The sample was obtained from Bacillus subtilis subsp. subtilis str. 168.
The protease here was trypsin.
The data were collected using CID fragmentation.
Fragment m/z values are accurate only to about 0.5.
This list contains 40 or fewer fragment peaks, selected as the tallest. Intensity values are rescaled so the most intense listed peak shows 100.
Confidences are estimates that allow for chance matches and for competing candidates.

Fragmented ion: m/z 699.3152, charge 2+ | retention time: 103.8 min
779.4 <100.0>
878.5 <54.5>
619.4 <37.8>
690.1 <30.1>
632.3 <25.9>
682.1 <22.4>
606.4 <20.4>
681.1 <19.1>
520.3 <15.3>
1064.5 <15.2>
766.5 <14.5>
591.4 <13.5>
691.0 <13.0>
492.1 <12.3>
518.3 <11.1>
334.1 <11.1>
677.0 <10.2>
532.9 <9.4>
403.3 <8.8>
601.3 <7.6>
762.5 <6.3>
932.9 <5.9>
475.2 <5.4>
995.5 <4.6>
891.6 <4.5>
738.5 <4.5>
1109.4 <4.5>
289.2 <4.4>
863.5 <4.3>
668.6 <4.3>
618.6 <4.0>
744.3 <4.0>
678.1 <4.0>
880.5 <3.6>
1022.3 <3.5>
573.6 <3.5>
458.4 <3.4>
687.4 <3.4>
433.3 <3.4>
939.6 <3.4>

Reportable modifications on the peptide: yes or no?
Nope.

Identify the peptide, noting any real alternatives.
GEFWVFNDNGGR
Certainty: 99%

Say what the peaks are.
289.2 is y3, 334.1 is b3, 403.3 is y4, 492.1 is a4, 518.3 is y5, 520.3 is b4, 532.9 is y9++, 591.4 is a5, 601.3 is b5-H2O, 606.4 is y10++, 619.4 is b5, 632.3 is y6, 690.1 is parent-H2O++, 766.5 is b6, 779.4 is y7, 863.5 is b7-NH3, 878.5 is y8, 880.5 is b7, 995.5 is b8, 1064.5 is y9, 1109.4 is b9